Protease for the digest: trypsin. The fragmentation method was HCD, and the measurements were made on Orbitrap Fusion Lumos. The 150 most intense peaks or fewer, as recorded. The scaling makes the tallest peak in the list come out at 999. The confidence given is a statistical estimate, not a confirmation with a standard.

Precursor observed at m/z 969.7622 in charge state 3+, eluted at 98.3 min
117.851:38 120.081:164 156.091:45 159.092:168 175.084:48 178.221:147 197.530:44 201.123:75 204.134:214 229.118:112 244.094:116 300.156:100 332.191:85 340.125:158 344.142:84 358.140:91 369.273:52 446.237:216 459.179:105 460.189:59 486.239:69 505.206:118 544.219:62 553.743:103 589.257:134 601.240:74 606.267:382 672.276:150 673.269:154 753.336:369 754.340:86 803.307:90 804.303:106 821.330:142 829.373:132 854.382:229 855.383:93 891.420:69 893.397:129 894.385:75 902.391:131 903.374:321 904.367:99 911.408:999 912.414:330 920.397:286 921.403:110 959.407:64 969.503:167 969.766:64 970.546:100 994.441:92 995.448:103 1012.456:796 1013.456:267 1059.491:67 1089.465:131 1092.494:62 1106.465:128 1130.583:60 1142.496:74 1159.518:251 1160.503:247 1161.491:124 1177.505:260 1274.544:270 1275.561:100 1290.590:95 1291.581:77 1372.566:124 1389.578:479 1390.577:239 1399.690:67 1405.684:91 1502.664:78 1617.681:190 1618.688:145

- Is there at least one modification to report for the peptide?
  Yes, carbamidomethylation on C22.

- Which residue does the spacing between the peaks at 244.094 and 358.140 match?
  For a gap of 114.046, the match is asparagine (N), with residue mass 114.043.

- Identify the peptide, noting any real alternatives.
  ENNFGGAMVWAIDLDDFTGTFC[Carbamidomethyl]NQGK, probability 99%

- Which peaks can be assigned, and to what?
  204.134: y2
332.191: y3
446.237: y4
606.267: y5
753.336: y6
854.382: y7
911.408: y8
1012.456: y9
1159.518: y10
1274.544: y11
1389.578: y12
1502.664: y13
1617.681: y14
994.441: y17++
244.094: b2
358.140: b3
505.206: b4
821.330: b8
920.397: b9
1106.465: b10
1177.505: b11
1290.590: b12
893.397: y8-H2O
894.385: y8-NH3
1142.496: y10-NH3
1372.566: y12-NH3
340.125: b3-H2O
544.219: b5-H2O
601.240: b6-H2O
672.276: b7-H2O
673.269: b7-NH3
803.307: b8-H2O
804.303: b8-NH3
902.391: b9-H2O
903.374: b9-NH3
1089.465: b10-NH3
1160.503: b11-NH3
969.766: prec+++
201.123: internal ID-CO
229.118: internal ID
300.156: internal AID
486.239: internal WAID
120.081: imm(F)
159.092: imm(W)
754.340: y6 iso1
855.383: y7 iso1
912.414: y8 iso1
921.403: b9 iso1
1013.456: y9 iso1
1390.577: y12 iso1
1618.688: y14 iso1

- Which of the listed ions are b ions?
  b2, b3, b4, b8, b9, b10, b11 and b12.

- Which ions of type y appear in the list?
  y2, y3, y4, y5, y6, y7, y8, y9, y10, y11, y12, y13, y14 and y17.

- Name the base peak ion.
  m/z 911.408: y8, the last 8 residues (GTFCNQGK), charge 1+.